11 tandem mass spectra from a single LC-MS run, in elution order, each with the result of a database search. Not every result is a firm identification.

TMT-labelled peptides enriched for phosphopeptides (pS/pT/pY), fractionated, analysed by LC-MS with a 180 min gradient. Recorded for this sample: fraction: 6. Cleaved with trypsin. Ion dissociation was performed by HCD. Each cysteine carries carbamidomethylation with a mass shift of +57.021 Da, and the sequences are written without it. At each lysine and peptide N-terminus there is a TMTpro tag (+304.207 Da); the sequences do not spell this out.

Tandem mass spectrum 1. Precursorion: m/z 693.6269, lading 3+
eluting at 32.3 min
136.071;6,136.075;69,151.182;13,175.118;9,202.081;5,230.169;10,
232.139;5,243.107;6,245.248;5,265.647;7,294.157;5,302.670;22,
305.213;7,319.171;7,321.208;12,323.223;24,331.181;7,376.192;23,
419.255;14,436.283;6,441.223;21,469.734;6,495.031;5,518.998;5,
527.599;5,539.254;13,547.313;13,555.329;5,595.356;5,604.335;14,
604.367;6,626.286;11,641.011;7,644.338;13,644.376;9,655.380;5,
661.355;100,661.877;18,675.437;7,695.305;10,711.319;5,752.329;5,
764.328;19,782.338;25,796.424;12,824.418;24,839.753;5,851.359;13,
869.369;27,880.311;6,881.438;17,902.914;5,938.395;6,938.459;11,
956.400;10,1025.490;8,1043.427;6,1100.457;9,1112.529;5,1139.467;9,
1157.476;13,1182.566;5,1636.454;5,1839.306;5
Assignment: NQGGYGGSSSSS[Phospho]SYGSGR
Certainty: moderate
Other contenders: NQGGYGGSSSS[Phospho]SSYGSGR (very weak); NQGGYGGSSSSSS[Phospho]YGSGR (very weak)
Localization is not certain.
Measured neutral mass: 2077.859 Da
Marked peaks for the leading candidate: 175.12 y1+ +R; 232.14 y2+ +G; 319.17 y3+ +S; 376.19 y4+ +G; 539.25 y5+ +Y; 626.29 y6+ +S; 880.31 y8+ +SS[Phospho]; 419.26 b1+ +N; 547.31 b2+ +Q; 604.34 b3+ +G; 661.36 b4+ +G; 824.42 b5+ +Y; 881.44 b6+ +G; 938.46 b7+ +G; 1025.49 b8+ +S; 1112.53 b9+ +S; 695.31 y7-H3PO4+; 782.34 y8-H3PO4+; 869.37 y9-H3PO4+; 956.40 y10-H3PO4+; 1043.43 y11-H3PO4+; 1100.46 y12-H3PO4+; 1157.48 y13-H3PO4+; 796.42 a5+; 202.08 int(GGS); 243.11 int(QGG); 136.08 Y immonium; 305.21 whole tag

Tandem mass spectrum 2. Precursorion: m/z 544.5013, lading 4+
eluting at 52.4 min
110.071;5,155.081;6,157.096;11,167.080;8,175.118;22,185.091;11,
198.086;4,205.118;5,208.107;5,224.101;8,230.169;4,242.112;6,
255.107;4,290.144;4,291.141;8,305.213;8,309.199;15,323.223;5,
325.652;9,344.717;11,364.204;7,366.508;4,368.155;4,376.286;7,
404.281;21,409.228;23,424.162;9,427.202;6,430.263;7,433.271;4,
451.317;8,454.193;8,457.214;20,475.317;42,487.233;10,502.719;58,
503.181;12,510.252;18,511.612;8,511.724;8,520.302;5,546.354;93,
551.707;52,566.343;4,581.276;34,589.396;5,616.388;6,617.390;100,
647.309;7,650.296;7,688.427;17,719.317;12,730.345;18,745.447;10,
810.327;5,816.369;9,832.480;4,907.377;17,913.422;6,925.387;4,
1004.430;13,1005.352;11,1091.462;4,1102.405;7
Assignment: VAAAAGSGPSPPCS[Phospho]PGHDR
Certainty: very strong
Other contenders: none in contention
Calculated mass: 2173.9901 Da
Mass error: -6.4 ppm
Intensity explained: 71%
Bond coverage: 13 of 18
Measured neutral mass: 2173.976 Da
Marked peaks: 175.12 y1+ +R; 290.14 y2+ +D; 427.20 y3+ +H; 581.28 y5+ +PG; 291.14 y5++; 1005.35 y8+ +PCS[Phospho]; 503.18 y8++; 1102.41 y9+ +P; 551.71 y9++; 404.28 b1+ +V; 475.32 b2+ +A; 546.35 b3+ +A; 617.39 b4+ +A; 688.43 b5+ +A; 745.45 b6+ +G; 832.48 b7+ +S; 650.30 y6-H3PO4+; 325.65 y6-H3PO4++; 810.33 y7-H3PO4+; 907.38 y8-H3PO4+; 454.19 y8-H3PO4++; 1004.43 y9-H3PO4+; 502.72 y9-H3PO4++; 1091.46 y10-H3PO4+; 376.29 a1+; 589.40 a4+; 155.08 int(GP); 157.10 int(PS-CO); 167.08 int(PS-H2O); 185.09 int(PS); 224.10 int(SGP-H2O); 242.11 int(SGP); 110.07 H immonium; 305.21 whole tag

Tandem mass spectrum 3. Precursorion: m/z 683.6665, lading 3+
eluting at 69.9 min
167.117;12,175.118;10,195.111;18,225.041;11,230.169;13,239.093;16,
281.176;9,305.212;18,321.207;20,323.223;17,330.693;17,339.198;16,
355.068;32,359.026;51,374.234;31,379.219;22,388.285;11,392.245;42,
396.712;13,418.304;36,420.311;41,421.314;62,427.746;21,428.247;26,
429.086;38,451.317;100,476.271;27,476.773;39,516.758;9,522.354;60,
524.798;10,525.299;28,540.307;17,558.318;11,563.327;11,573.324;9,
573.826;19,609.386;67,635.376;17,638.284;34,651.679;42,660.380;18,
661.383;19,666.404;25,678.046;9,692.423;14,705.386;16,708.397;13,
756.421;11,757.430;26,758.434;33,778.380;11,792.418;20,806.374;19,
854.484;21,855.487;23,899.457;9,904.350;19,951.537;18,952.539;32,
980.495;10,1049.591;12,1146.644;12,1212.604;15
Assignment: unidentified
Measured neutral mass: 2047.978 Da

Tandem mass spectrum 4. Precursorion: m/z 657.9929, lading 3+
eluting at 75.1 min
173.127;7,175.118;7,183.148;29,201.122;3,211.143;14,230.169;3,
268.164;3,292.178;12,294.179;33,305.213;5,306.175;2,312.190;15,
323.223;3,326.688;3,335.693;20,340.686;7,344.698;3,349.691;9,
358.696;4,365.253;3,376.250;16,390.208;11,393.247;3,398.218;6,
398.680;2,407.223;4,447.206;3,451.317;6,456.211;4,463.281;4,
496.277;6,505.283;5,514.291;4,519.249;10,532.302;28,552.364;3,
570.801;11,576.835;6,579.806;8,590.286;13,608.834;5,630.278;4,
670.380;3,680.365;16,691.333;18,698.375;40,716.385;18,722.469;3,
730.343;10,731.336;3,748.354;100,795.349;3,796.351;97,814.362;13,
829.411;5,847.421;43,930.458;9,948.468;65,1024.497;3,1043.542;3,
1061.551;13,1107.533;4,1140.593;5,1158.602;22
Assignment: ASS[Phospho]PSPLTVGTAESQR
Certainty: very strong
Other contenders: none in contention
Calculated mass: 1970.9635 Da
Mass error: -3.4 ppm
Intensity explained: 77%
Bond coverage: 13 of 15
Measured neutral mass: 1970.957 Da
Marked peaks: 175.12 y1+ +R; 390.21 y3+ +SQ; 519.25 y4+ +E; 590.29 y5+ +A; 691.33 y6+ +T; 748.35 y7+ +G; 847.42 y8+ +V; 948.47 y9+ +T; 1061.55 y10+ +L; 1158.60 y11+ +P; 579.81 y11++; 376.25 b1+ +A; 463.28 b2+ +S; 630.28 b3+ +S[Phospho]; 814.36 b5+ +PS; 1024.50 b7+ +PL; 730.34 y7-H2O+; 829.41 y8-H2O+; 930.46 y9-H2O+; 1043.54 y10-H2O+; 1140.59 y11-H2O+; 570.80 y11-H2O++; 532.30 b3-H3PO4+; 716.39 b5-H3PO4+; 796.35 b5-H2O+; 1107.53 b8-H2O+; 173.13 int(TV-CO); 183.15 int(PL-CO); 201.12 int(TV); 211.14 int(PL); 294.18 int(PLT-H2O); 312.19 int(PLT); 496.28 int(PSPLT); 305.21 whole tag

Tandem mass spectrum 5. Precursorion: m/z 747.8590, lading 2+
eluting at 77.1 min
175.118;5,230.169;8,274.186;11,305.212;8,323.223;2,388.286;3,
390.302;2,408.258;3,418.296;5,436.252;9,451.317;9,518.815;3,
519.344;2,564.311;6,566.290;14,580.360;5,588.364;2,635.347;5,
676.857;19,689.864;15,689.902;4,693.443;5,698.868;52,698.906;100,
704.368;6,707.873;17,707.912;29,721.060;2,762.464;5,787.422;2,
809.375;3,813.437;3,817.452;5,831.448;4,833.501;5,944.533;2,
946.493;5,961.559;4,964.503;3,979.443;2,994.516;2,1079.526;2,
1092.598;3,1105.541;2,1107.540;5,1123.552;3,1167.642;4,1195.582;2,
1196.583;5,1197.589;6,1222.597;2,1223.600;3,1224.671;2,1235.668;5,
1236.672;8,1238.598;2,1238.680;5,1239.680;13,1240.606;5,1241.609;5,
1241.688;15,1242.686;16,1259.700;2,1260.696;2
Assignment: LTS[Phospho]QDYEVR
Certainty: strong
Other contenders: none in contention
Calculated mass: 1493.7088 Da
Mass error: -3.6 ppm
Intensity explained: 23%
Bond coverage: 6 of 8
Measured neutral mass: 1493.703 Da
Marked peaks: 175.12 y1+ +R; 274.19 y2+ +V; 566.29 y4+ +YE; 809.38 y6+ +QD; 418.30 b1+ +L; 519.34 b2+ +T; 979.44 y8-H3PO4+; 588.36 b3-H3PO4+; 831.45 b5-H3PO4+; 994.52 b6-H3PO4+; 1123.55 b7-H3PO4+; 390.30 a1+; 698.87 parent-H3PO4++; 305.21 whole tag

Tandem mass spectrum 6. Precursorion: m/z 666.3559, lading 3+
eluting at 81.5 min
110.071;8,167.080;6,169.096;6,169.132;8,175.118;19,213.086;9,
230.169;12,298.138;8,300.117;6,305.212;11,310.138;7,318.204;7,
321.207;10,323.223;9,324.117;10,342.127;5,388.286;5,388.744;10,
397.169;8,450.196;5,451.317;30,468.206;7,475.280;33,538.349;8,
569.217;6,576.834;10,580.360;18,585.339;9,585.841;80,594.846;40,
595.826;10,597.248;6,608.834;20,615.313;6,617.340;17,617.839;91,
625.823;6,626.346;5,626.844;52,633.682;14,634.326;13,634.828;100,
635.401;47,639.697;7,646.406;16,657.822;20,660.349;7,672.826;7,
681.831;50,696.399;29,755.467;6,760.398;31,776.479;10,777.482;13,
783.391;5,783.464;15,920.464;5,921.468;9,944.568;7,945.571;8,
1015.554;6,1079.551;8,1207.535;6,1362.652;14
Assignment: IRY[Phospho]ESLTDPSK
Certainty: very weak
Other contenders: none in contention
Measured neutral mass: 1996.046 Da
Marked peaks: 451.32 y1+ +K; 538.35 y2+ +S; 635.40 y3+ +P; 318.20 y3++; 1362.65 b8+; 681.83 b8++; 615.31 b7-H2O++; 672.83 b8-H2O++; 660.35 parent-H2O+++; 305.21 whole tag

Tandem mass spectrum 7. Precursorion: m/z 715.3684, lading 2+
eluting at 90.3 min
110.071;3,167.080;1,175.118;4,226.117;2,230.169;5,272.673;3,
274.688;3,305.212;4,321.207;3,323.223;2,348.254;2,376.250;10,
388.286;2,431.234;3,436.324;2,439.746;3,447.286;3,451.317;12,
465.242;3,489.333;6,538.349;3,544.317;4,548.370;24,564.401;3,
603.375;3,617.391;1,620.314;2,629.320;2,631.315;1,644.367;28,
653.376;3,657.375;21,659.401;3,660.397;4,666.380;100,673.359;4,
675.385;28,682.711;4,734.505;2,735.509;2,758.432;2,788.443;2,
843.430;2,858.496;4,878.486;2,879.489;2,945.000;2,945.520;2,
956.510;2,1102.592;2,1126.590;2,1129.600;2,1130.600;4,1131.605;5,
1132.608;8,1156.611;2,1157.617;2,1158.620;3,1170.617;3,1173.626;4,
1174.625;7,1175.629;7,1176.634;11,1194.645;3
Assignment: ALTS[Phospho]ELANAR
Certainty: weak
Other contenders: ALT[Phospho]SELANAR (very weak)
Localization is not certain.
Measured neutral mass: 1428.722 Da
Marked peaks for the leading candidate: 175.12 y1+ +R; 431.23 y4+ +ANA; 544.32 y5+ +L; 673.36 y6+ +E; 376.25 b1+ +A; 489.33 b2+ +L; 843.43 y8-H3PO4+; 956.51 y9-H3PO4+; 659.40 b4-H3PO4+; 788.44 b5-H3PO4+; 348.25 a1+; 666.38 parent-H3PO4++; 305.21 whole tag

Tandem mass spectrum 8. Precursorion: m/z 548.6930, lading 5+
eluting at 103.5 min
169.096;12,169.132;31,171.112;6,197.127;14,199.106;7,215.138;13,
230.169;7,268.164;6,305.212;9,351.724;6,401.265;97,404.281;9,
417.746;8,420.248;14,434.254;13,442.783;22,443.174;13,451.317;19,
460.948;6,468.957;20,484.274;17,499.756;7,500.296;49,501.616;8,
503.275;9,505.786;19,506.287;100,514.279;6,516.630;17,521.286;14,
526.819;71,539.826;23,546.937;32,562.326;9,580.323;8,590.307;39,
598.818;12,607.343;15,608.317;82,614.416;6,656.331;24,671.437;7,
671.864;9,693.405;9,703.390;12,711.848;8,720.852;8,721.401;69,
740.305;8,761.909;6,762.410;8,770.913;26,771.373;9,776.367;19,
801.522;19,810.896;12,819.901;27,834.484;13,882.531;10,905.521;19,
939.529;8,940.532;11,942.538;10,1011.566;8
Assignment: ESSIIAPVPTEDVDT[Phospho]PPRK
Certainty: very strong
Other contenders: none in contention
Calculated mass: 2738.4389 Da
Mass error: -3.7 ppm
Intensity explained: 62%
Bond coverage: 13 of 18
Measured neutral mass: 2738.429 Da
Marked peaks: 451.32 y1+ +K; 801.52 y4+ +PPR; 401.27 y4++; 598.82 y7++ +VDT[Phospho]; 656.33 y8++ +D; 720.85 y9++ +E; 771.37 y10++ +T; 819.90 y11++ +P; 546.94 y11+++; 434.25 b1+ +E; 521.29 b2+ +S; 608.32 b3+ +S; 721.40 b4+ +I; 834.48 b5+ +I; 905.52 b6+ +A; 442.78 y5-H3PO4++; 500.30 y6-H3PO4++; 607.34 y8-H3PO4++; 671.86 y9-H3PO4++; 711.85 y9-H2O++; 770.91 y11-H3PO4++; 810.90 y11-H2O++; 503.28 b2-H2O+; 590.31 b3-H2O+; 703.39 b4-H2O+; 580.32 a3+; 693.41 a4+; 169.10 int(AP); 169.13 int(PV-CO); 171.11 int(PT-CO); 197.13 int(PV); 199.11 int(PT); 268.16 int(APV); 443.17 int(PTED); 305.21 whole tag

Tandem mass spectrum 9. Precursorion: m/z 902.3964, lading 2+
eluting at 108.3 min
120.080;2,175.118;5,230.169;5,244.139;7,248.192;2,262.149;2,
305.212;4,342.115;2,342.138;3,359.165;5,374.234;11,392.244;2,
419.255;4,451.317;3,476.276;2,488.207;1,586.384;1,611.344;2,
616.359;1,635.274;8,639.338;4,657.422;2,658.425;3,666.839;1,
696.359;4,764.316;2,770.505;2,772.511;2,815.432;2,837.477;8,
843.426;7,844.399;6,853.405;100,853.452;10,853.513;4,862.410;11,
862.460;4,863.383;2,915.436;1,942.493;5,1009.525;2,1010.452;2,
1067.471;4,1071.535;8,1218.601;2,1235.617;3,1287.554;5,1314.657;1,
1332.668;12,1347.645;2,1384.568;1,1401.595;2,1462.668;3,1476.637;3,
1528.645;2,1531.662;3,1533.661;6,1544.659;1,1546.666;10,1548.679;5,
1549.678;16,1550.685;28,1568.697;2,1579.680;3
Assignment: NGYGFVEFEDS[Phospho]R
Certainty: very strong
Other contenders: none in contention
Calculated mass: 1802.7837 Da
Mass error: -3.0 ppm
Intensity explained: 51%
Bond coverage: 11 of 11
Measured neutral mass: 1802.778 Da
Marked peaks: 175.12 y1+ +R; 342.12 y2+ +S[Phospho]; 419.26 b1+ +N; 476.28 b2+ +G; 639.34 b3+ +Y; 696.36 b4+ +G; 843.43 b5+ +F; 942.49 b6+ +V; 1071.54 b7+ +E; 1218.60 b8+ +F; 1347.65 b9+ +E; 1462.67 b10+ +D; 244.14 y2-H3PO4+; 359.17 y3-H3PO4+; 488.21 y4-H3PO4+; 635.27 y5-H3PO4+; 764.32 y6-H3PO4+; 863.38 y7-H3PO4+; 1010.45 y8-H3PO4+; 1067.47 y9-H3PO4+; 1287.55 y11-H3PO4+; 611.34 a3+; 815.43 a5+; 853.41 parent-H3PO4++; 120.08 F immonium; 305.21 whole tag

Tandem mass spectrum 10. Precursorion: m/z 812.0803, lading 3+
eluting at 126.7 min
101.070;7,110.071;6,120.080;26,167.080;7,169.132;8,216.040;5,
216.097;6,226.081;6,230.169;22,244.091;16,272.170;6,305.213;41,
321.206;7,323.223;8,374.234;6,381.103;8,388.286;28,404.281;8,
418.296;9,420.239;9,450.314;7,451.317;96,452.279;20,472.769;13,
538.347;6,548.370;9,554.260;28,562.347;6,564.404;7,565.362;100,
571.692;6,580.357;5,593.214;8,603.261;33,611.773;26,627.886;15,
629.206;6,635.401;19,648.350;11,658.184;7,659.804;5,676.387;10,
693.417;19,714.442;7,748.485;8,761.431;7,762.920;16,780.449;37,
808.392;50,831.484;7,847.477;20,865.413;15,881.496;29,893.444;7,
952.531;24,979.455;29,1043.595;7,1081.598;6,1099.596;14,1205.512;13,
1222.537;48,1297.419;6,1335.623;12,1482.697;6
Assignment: FIY[Phospho]GNQDLFATSQNK
Certainty: very strong
Other contenders: none in contention
Calculated mass: 2433.2227 Da
Mass error: -1.5 ppm
Intensity explained: 59%
Bond coverage: 12 of 14
Measured neutral mass: 2433.219 Da
Marked peaks: 451.32 y1+ +K; 693.42 y3+ +QN; 780.45 y4+ +S; 881.50 y5+ +T; 952.53 y6+ +A; 1099.60 y7+ +F; 452.28 b1+ +F; 565.36 b2+ +I; 808.39 b3+ +Y[Phospho]; 865.41 b4+ +G; 979.46 b5+ +N; 1222.54 b7+ +QD; 1335.62 b8+ +L; 1482.70 b9+ +F; 676.39 y3-NH3+; 1081.60 y7-H2O+; 1205.51 b7-NH3+; 216.10 int(SQ); 244.09 int(QD); 101.07 Q immonium; 120.08 F immonium; 216.04 Y(ph) immonium; 305.21 whole tag

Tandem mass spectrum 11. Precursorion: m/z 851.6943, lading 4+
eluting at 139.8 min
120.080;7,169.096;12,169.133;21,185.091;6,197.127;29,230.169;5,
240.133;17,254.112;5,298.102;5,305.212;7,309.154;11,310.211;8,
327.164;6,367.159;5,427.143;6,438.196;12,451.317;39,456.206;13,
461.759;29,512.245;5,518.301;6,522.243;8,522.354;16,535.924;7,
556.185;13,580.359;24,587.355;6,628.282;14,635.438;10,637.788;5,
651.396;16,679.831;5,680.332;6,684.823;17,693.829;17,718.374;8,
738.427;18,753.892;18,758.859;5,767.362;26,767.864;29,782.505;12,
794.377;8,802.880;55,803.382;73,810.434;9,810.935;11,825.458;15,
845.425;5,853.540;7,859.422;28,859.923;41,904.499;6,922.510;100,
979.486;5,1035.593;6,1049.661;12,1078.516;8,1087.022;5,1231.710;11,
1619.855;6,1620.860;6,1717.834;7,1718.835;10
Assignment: RGSGS[Phospho]VDETLFALPAASEPVIPSSAEK
Certainty: weak
Other contenders: RGS[Phospho]GSVDETLFALPAASEPVIPSSAEK (very weak); RGSGSVDET[Phospho]LFALPAASEPVIPSSAEK (very weak)
Localization is not certain.
Measured neutral mass: 3402.748 Da
Marked peaks for the leading candidate: 451.32 y1+ +K; 580.36 y2+ +E; 651.40 y3+ +A; 738.43 y4+ +S; 825.46 y5+ +S; 922.51 y6+ +P; 461.76 y6++; 1035.59 y7+ +I; 518.30 y7++; 1231.71 y9+ +PV; 522.24 b7++; 693.83 b10++ +ETL; 767.36 b11++ +F; 802.88 b12++ +A; 1717.83 b13+ +L; 859.42 b13++; 1087.02 b18++; 904.50 y6-H2O+; 587.36 b3-H2O+; 628.28 b9-H2O++; 684.82 b10-H2O++; 718.37 b11-H3PO4++; 753.89 b12-H3PO4++; 1619.86 b13-H3PO4+; 810.43 b13-H3PO4++; 1078.52 b18-NH3++; 169.10 int(PA); 169.13 int(PV-CO); 185.09 int(PS); 197.13 int(PV); 240.13 int(PAA); 310.21 int(PVI); 327.16 int(PAAS); 456.21 int(PAASE); 120.08 F immonium; 305.21 whole tag; 767.86 b11++ iso1; 803.38 b12++ iso1; 810.94 b13-H3PO4++ iso1; 859.92 b13++ iso1; 1620.86 b13-H3PO4+ iso1; 1718.84 b13+ iso1